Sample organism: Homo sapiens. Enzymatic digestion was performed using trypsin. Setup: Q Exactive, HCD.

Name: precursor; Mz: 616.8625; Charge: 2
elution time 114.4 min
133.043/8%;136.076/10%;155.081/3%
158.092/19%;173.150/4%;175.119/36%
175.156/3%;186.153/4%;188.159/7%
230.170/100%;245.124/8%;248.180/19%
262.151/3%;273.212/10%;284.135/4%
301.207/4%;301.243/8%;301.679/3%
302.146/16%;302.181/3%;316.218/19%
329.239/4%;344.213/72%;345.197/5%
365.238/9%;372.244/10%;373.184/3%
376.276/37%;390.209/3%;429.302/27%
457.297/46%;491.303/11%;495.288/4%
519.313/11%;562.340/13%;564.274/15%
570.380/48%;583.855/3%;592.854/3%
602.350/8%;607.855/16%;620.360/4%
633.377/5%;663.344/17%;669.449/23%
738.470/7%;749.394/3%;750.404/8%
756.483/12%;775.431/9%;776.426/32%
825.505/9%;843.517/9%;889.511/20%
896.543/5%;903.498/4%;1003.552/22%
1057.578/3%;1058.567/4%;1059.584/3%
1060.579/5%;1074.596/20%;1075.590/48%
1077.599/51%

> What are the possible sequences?
(tmt)-NILVSSAGSR, very strong, 99%

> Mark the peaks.
- 175.12: y1
- 262.15: y2
- 390.21: y4
- 564.27: y6
- 663.34: y7
- 776.43: y8
- 889.51: y9
- 344.21: b1
- 457.30: b2
- 570.38: b3
- 669.45: b4
- 756.48: b5
- 843.52: b6
- 158.09: y1-NH3
- 245.12: y2-NH3
- 302.15: y3-NH3
- 373.18: y4-NH3
- 738.47: b5-H2O
- 825.51: b6-H2O
- 896.54: b7-H2O
- 316.22: a1
- 429.30: a2
- 607.86: precursor-H2O²⁺
- 230.17: intact tag

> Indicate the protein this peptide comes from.
Collagen alpha-3(VI) chain (COL6A3, P12111), residues 1118 to 1127.

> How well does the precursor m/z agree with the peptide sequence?
The computed m/z is 616.8616; the error is therefore +1.4 ppm.

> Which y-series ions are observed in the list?
y1, y2, y4, y6, y7, y8 and y9.

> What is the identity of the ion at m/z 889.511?
m/z 889.511 is y9: the last 9 residues (ILVSSAGSR), charge 1+.